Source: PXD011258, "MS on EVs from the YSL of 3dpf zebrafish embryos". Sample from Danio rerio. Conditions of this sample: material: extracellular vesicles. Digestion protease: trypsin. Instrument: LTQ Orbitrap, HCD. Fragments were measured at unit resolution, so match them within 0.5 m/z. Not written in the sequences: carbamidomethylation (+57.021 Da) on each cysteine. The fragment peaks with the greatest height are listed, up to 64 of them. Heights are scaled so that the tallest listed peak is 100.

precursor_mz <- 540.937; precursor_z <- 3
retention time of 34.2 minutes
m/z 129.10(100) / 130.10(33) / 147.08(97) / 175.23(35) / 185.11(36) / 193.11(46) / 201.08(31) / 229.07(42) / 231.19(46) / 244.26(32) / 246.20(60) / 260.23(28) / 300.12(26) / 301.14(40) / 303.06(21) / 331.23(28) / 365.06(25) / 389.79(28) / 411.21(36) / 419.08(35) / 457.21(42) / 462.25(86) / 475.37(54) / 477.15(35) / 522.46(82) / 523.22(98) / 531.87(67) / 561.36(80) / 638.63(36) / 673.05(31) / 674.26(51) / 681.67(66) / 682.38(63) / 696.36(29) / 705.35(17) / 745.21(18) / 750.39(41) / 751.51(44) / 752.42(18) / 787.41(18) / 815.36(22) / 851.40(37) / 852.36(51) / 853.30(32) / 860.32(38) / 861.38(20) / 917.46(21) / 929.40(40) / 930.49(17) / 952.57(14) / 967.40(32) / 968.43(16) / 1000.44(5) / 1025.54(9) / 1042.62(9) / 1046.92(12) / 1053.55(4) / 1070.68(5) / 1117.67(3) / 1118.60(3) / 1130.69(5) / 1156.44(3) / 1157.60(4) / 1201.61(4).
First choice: EESTEKENLVTDVK
Reliability: 99%
Other contenders: none
PTMs: none; Theoretical neutral mass: 1619.7890 Da; Intensity explained: 35%; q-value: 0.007; Protein match: Uncharacterized protein si:dkey-88l16.3 isoform X1 (si:dkey-88l16.3, A0AC58GLH5); Location: 3851-3864; Precursor neutral mass: 1619.789 Da; Order taken from the database: T4-E5, E7-N8, T11-D12
Fragment assignments:
129.10 y1-H2O
523.22 y9++
147.08 y1
462.25 y4
561.36 y5
681.67 y12++
246.20 y2
674.26 y6
231.19 a2
638.63 y11++
815.36 b7-H2O
917.46 y8
1157.60 y10-NH3